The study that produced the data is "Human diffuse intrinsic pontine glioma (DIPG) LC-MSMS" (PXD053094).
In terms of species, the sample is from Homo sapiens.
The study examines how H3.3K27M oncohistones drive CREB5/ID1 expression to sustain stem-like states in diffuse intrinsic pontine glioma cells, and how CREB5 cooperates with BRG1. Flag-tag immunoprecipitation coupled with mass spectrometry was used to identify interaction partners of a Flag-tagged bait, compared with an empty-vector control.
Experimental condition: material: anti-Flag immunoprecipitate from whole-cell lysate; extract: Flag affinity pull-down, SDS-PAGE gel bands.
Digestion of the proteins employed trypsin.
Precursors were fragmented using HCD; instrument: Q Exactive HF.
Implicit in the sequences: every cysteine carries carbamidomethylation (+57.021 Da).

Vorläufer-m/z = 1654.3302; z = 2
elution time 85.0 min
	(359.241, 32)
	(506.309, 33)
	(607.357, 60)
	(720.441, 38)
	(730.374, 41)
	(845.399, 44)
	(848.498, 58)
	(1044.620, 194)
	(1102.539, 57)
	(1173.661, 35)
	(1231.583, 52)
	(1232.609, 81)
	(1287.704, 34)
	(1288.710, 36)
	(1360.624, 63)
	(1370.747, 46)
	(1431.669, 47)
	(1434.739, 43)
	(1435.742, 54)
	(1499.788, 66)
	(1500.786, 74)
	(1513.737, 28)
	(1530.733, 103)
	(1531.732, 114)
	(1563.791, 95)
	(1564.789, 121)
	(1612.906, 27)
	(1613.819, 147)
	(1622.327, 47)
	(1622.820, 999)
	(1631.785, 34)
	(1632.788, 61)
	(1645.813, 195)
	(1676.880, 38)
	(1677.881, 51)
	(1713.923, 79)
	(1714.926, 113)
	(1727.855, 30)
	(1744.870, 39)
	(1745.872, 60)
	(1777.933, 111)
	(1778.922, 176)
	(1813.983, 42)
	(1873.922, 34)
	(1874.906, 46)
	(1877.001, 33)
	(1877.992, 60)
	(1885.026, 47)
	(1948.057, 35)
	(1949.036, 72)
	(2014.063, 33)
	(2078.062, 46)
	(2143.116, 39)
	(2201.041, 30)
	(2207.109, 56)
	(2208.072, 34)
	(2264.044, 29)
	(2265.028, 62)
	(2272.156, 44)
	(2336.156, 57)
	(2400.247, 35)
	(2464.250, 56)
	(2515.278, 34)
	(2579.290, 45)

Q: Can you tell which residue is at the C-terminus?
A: R, arginine.

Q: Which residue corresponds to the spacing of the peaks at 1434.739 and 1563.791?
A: They sit 129.052 apart, and that matches glutamate (E) (residue mass 129.043).

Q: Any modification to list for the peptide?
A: Yes; oxidation on M18.

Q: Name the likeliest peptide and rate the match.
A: LSQTSNVDKEEEAVTIEM(+15.99)NEPVQLTFALR
Estimated confidence: 99%

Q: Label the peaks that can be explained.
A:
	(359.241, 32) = y3+
	(506.309, 33) = y4+
	(607.357, 60) = y5+
	(720.441, 38) = y6+
	(730.374, 41) = b7+
	(845.399, 44) = b8+
	(848.498, 58) = y7+
	(1044.620, 194) = y9+
	(1102.539, 57) = b10+
	(1173.661, 35) = y10+
	(1231.583, 52) = b11+
	(1232.609, 81) = none
	(1287.704, 34) = y11+
	(1288.710, 36) = y11+ 13C
	(1360.624, 63) = b12+
	(1370.747, 46) = y12-CH4SO+
	(1431.669, 47) = b13+
	(1434.739, 43) = y12+
	(1435.742, 54) = y12+ 13C
	(1499.788, 66) = y13-CH4SO+
	(1500.786, 74) = y13-CH4SO+ 13C
	(1513.737, 28) = none
	(1530.733, 103) = b14+
	(1531.732, 114) = b14+ 13C
	(1563.791, 95) = y13+
	(1564.789, 121) = y13+ 13C
	(1612.906, 27) = none
	(1613.819, 147) = none
	(1622.327, 47) = precursor-CH4SO++
	(1622.820, 999) = none
	(1631.785, 34) = b15+
	(1632.788, 61) = b15+ 13C
	(1645.813, 195) = precursor-NH3++
	(1676.880, 38) = y14+
	(1677.881, 51) = y14+ 13C
	(1713.923, 79) = y15-CH4SO+
	(1714.926, 113) = y15-CH4SO+ 13C
	(1727.855, 30) = b16-NH3+
	(1744.870, 39) = b16+
	(1745.872, 60) = b16+ 13C
	(1777.933, 111) = y15+
	(1778.922, 176) = y15+ 13C
	(1813.983, 42) = none
	(1873.922, 34) = b17+
	(1874.906, 46) = none
	(1877.001, 33) = y16+
	(1877.992, 60) = y16+ 13C
	(1885.026, 47) = none
	(1948.057, 35) = y17+
	(1949.036, 72) = none
	(2014.063, 33) = none
	(2078.062, 46) = none
	(2143.116, 39) = none
	(2201.041, 30) = none
	(2207.109, 56) = none
	(2208.072, 34) = none
	(2264.044, 29) = b20+
	(2265.028, 62) = b20+ 13C
	(2272.156, 44) = none
	(2336.156, 57) = none
	(2400.247, 35) = none
	(2464.250, 56) = none
	(2515.278, 34) = none
	(2579.290, 45) = none

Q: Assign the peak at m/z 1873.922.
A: m/z 1873.922 is identified as b17+, representing the first 17 residues (LSQTSNVDKEEEAVTIE), charge 1+.

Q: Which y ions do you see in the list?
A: y3, y4, y5, y6, y7, y9, y10, y11, y12, y13, y14, y15, y16 and y17.